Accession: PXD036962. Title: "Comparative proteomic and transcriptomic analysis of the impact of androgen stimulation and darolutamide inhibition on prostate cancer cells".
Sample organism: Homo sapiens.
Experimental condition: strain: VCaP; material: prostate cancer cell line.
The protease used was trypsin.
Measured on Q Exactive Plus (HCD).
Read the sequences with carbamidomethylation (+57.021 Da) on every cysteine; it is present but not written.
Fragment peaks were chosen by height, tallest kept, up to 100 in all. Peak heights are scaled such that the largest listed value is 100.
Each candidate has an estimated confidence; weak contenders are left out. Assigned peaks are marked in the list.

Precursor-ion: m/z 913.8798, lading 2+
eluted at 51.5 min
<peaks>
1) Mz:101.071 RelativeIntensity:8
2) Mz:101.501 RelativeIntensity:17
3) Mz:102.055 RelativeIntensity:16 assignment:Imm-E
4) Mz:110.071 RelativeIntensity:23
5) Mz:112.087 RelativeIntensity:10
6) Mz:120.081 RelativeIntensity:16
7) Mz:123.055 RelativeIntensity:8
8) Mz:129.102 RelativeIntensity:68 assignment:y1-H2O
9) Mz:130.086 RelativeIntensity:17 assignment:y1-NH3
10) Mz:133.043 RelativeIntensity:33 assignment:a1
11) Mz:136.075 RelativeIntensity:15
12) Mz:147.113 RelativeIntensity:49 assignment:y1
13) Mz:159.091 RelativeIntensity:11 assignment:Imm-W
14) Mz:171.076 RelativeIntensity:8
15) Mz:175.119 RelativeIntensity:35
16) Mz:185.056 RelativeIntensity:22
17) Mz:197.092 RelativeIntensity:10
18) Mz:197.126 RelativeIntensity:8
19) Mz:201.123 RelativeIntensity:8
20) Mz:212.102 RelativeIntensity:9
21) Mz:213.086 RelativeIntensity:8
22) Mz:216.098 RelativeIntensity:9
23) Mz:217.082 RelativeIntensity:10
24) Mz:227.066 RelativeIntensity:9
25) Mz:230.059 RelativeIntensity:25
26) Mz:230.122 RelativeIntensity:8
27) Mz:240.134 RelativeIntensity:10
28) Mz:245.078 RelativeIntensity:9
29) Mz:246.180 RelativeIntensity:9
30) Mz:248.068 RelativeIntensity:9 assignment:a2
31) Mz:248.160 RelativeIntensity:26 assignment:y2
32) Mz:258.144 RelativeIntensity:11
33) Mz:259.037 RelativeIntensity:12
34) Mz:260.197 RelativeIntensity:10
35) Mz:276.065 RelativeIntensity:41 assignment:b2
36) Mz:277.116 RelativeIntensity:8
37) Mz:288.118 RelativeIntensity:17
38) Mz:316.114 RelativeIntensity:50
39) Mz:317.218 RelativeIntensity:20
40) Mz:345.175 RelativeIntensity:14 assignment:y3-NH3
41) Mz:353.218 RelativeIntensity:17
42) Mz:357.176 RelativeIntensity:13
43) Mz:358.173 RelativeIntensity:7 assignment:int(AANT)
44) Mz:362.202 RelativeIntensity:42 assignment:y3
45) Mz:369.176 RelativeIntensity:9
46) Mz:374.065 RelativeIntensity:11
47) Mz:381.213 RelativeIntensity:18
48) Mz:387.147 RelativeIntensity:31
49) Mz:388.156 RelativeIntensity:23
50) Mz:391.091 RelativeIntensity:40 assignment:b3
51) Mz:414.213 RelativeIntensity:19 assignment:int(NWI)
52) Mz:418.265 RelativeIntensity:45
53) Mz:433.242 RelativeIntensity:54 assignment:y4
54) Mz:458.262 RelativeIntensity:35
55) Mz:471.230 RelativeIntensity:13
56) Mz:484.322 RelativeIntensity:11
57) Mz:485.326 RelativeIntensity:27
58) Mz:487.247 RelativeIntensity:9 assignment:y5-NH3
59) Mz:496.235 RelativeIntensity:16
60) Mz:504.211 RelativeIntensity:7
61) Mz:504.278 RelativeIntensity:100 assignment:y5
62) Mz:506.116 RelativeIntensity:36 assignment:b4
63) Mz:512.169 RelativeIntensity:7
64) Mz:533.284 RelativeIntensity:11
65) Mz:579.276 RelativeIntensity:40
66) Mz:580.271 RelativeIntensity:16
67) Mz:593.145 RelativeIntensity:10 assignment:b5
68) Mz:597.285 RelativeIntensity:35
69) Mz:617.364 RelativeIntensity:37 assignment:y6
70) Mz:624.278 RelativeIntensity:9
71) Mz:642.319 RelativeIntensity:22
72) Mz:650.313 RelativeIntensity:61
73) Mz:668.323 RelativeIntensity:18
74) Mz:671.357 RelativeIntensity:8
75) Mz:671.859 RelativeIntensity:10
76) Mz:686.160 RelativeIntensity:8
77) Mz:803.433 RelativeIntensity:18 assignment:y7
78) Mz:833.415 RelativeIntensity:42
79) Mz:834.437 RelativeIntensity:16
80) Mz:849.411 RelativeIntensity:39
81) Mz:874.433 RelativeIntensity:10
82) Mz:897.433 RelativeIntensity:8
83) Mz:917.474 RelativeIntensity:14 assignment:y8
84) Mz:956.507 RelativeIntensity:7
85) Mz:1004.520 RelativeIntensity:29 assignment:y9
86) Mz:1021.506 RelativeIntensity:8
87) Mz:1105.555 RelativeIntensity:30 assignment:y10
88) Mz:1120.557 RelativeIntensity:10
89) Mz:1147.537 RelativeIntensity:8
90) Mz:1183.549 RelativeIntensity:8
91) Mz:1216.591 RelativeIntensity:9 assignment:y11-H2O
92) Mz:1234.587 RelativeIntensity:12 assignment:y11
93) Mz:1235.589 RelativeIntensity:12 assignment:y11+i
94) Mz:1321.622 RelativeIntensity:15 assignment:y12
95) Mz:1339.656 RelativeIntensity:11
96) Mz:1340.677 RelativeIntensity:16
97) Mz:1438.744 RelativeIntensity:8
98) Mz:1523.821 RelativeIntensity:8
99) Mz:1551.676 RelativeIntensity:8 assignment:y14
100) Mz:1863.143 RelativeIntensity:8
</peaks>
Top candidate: CDDDSETSNWIAANTK
Chance of being right: 0.99
Close rivals: none
PTMs: only the fixed ones | Elemental formula: C73H111N21O32S | Mass error: +1.4 ppm | Protein match: E3 ubiquitin-protein ligase ARIH1 (ARIH1, Q9Y4X5) | Residues: 327-342 | Precursor neutral mass: 1825.745 Da | Residues the ladder does not order: C1-D2